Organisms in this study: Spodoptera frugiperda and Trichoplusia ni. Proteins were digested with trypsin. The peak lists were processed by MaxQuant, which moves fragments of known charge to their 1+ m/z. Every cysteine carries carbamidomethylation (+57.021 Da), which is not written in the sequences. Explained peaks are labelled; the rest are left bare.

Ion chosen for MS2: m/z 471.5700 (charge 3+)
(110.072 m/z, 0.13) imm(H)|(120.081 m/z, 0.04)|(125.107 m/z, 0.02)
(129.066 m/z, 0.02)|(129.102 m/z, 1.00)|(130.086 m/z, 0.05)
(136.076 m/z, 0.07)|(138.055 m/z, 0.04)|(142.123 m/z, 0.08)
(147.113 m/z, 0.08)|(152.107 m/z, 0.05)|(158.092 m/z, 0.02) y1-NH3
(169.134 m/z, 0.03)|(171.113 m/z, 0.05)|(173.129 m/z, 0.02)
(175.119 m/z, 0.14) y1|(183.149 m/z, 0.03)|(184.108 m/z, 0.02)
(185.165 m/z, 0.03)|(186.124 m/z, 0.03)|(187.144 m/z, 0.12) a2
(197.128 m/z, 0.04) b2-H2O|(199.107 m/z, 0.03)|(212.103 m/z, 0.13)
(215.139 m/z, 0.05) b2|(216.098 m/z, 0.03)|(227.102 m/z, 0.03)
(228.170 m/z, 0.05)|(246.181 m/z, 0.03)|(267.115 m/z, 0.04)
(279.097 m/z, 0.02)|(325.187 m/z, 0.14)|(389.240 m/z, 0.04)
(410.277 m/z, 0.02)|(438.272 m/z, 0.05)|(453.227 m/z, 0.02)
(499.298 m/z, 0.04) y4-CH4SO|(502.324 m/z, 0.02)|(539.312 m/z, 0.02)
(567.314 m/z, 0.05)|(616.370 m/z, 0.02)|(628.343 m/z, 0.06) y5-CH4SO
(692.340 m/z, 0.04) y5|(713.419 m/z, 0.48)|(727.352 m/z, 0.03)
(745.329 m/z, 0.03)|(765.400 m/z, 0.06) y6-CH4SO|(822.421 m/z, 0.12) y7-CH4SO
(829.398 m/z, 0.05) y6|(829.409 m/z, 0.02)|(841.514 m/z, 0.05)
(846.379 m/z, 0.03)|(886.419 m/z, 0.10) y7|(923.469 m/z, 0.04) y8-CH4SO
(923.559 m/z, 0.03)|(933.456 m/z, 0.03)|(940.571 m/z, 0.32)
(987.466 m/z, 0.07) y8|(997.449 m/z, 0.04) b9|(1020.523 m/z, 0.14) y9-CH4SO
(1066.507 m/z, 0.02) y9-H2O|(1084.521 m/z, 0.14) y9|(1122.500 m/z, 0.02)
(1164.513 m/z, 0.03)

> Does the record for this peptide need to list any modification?
Yes, it bears oxidation on M9.

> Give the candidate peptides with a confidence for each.
LTNPTGHEM(+15.99)QLR
ID confidence: near certain